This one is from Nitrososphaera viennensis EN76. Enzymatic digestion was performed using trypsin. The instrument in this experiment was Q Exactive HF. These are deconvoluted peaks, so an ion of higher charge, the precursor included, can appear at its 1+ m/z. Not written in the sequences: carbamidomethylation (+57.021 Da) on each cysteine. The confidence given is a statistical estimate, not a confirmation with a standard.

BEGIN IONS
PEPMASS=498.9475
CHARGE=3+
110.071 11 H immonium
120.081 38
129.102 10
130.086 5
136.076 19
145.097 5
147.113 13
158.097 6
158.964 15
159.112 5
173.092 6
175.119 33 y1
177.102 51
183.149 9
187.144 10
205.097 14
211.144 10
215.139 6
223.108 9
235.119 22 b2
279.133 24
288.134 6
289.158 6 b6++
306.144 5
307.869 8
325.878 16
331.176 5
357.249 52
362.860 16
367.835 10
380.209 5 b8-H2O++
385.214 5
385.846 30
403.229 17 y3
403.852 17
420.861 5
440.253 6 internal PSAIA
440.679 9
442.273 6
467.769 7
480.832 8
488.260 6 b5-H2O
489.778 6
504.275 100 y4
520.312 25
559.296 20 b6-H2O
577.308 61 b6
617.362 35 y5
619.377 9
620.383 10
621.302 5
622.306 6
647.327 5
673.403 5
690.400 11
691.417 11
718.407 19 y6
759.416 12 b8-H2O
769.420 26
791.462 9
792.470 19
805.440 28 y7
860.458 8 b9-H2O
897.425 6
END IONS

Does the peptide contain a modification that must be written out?
No reportable modification.

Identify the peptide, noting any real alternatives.
HPSAIALSTITLDR
Chance of being right: 0.99